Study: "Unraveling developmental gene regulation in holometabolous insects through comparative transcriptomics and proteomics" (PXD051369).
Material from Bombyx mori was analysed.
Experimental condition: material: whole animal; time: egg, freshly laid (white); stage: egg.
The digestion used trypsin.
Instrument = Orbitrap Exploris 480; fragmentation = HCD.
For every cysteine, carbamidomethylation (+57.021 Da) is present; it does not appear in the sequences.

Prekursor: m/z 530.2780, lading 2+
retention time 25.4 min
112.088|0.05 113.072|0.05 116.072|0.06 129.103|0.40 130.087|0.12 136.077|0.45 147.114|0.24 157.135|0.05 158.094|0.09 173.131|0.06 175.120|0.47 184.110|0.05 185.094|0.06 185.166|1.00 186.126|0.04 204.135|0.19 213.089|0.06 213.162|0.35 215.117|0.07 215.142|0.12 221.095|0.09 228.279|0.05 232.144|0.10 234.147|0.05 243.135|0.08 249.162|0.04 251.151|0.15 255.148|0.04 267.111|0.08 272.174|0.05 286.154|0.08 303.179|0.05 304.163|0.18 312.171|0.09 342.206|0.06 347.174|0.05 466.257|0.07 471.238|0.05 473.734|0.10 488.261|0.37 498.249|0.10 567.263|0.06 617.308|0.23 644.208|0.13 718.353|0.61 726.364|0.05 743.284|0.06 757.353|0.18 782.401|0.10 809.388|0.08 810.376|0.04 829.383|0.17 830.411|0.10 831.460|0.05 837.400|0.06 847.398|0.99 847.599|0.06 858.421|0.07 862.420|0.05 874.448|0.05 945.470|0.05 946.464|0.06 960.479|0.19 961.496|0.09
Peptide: VLETEGQQR
Estimated confidence: 99%
Modifications: none
Precursor error: +5.5 ppm
Intensity explained: 53%
Bonds covered: 7 of 8
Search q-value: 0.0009
Source protein: Transforming acidic coiled-coil-containing protein C-terminal domain-containing protein (A0A8R2M7A6)
Organism: Bombyx mori
Neutral mass: 1058.541 Da
Ions assigned: y1 = 175.120; y2 = 303.179; y4 = 488.261; y5 = 617.308; y6 = 718.353; y7 = 847.398; y8 = 960.479; b2 = 213.162; b3 = 342.206; y1-NH3 = 158.094; y2-NH3 = 286.154; y4-NH3 = 471.238; y7-H2O = 829.383; a2 = 185.166; internal LE-CO = 215.142; internal LE = 243.135; immonium R-NH3 = 112.088